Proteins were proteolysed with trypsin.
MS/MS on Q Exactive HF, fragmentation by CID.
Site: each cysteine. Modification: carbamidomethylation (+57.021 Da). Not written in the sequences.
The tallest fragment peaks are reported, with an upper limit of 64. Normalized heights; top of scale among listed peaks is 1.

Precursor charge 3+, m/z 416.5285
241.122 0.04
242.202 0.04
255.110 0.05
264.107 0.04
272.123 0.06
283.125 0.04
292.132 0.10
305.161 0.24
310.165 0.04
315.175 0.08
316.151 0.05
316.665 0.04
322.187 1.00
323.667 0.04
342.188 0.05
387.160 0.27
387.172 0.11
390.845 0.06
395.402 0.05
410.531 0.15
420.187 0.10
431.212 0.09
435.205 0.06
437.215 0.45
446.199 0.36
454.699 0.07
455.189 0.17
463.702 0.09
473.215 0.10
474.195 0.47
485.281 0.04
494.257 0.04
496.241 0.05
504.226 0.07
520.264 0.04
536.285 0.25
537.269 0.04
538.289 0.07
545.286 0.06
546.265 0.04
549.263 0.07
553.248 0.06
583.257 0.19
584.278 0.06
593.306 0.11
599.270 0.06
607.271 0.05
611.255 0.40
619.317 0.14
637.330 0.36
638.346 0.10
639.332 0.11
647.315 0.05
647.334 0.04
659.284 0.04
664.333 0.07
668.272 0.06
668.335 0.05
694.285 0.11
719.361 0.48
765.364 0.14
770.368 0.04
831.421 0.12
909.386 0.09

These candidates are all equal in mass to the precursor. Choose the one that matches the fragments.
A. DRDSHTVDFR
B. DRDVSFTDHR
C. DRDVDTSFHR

The answer is DRDSHTVDFR, option A. Count of matched b and y ions: 9 for A, 2 for B and 3 for C.

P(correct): 0.99
Ion assignments: 322.187 (y2), 474.195 (b4), 437.215 (y3), 611.255 (b5), 637.330 (y5), 446.199 (a4), 387.160 (b3), 536.285 (y4), 305.161 (y2-NH3), 583.257 (a5), 455.189 (b8-NH3 2+), 410.531 (precursor-H2O 3+), 619.317 (y5-H2O), 694.285 (b6-H2O), 420.187 (y3-NH3), 431.212 (y7 2+), 463.702 (b8 2+), 454.699 (b8-H2O 2+), 316.151 (int(TVD)), 255.110 (b2-NH3), 310.165 (y5-H2O 2+)